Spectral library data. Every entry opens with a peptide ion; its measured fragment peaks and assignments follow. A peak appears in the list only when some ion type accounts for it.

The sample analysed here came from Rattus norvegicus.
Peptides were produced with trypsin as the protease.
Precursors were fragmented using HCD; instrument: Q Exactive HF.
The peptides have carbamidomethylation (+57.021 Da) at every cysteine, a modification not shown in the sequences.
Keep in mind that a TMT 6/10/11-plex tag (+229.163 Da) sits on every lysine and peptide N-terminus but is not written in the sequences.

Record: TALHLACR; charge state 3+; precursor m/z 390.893
#1 peak(110.072, 100) [Imm-H]
#2 peak(515.340, 44) [b3+]
#3 peak(519.271, 31) [y4+]
#4 peak(406.187, 25) [y3+]
#5 peak(402.256, 23) [b2+]
#6 peak(175.119, 20) [y1+]
#7 peak(230.171, 11) [tag ion]
#8 peak(487.347, 8) [a3+]
#9 peak(326.703, 7) [b4++]
#10 peak(656.328, 5) [y5+]
#11 peak(328.669, 5) [y5++]
#12 peak(331.219, 4) [b1+]
#13 peak(335.151, 4) [y2+]
#14 peak(318.124, 4) [y2-NH3+]
#15 peak(251.152, 4) [LH internal]
#16 peak(652.398, 4) [b4+]
#17 peak(223.156, 4) [LH-CO internal]
P(correct): 0.99

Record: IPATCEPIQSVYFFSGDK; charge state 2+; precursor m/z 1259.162
#1 peak(343.255, 100) [b1+]
#2 peak(230.171, 59) [tag ion]
#3 peak(376.276, 47) [y1+]
#4 peak(315.260, 45) [a1+]
#5 peak(1616.856, 29) [y12+]
#6 peak(2175.046, 28) [y17+]
#7 peak(901.465, 24) [b6+]
#8 peak(1092.558, 23) [y7+]
#9 peak(635.357, 23) [y4+]
#10 peak(1088.038, 19) [y17++]
#11 peak(929.495, 18) [y6+]
#12 peak(1278.661, 17) [y9+]
#13 peak(782.426, 17) [y5+]
#14 peak(559.220, 15) [PATCE internal]
#15 peak(548.324, 12) [y3+]
#16 peak(1406.734, 10) [y10+]
#17 peak(1191.626, 8) [y8+]
#18 peak(511.344, 8) [b3+]
#19 peak(772.422, 8) [b5+]
#20 peak(612.390, 7) [b4+]
#21 peak(1250.141, 7) [p-H2O++]
#22 peak(1239.650, 7) [b9+]
#23 peak(873.463, 6) [y13++]
#24 peak(1111.593, 6) [b8+]
#25 peak(1425.747, 6) [b11+]
#26 peak(2142.049, 5) [b17+]
#27 peak(1588.825, 5) [b12+]
#28 peak(430.176, 4) [PATC internal]
#29 peak(1745.902, 4) [y13+]
#30 peak(1905.914, 4) [y14+]
P(correct): 0.99

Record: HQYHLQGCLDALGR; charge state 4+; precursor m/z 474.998
#1 peak(133.043, 100) [Imm-C(cam)]
#2 peak(175.119, 83) [y1+]
#3 peak(416.263, 78) [y4+]
#4 peak(230.170, 76) [tag ion]
#5 peak(110.072, 76) [Imm-H]
#6 peak(531.289, 65) [y5+]
#7 peak(232.140, 57) [y2+]
#8 peak(398.208, 49) [b4++]
#9 peak(367.229, 47) [b1+]
#10 peak(345.225, 46) [y3+]
#11 peak(547.290, 45) [b7++]
#12 peak(518.781, 33) [b6++]
#13 peak(158.092, 27) [y1-NH3+]
P(correct): 0.99

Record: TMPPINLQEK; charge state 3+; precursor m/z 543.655
#1 peak(376.276, 100) [y1+]
#2 peak(462.259, 91) [b2+]
#3 peak(230.171, 64) [tag ion]
#4 peak(505.319, 63) [y2+]
#5 peak(633.378, 45) [y3+]
#6 peak(883.495, 22) [b6+]
#7 peak(769.450, 22) [b5+]
#8 peak(616.353, 14) [y3-NH3+]
#9 peak(104.053, 12) [Imm-M]
P(correct): 0.99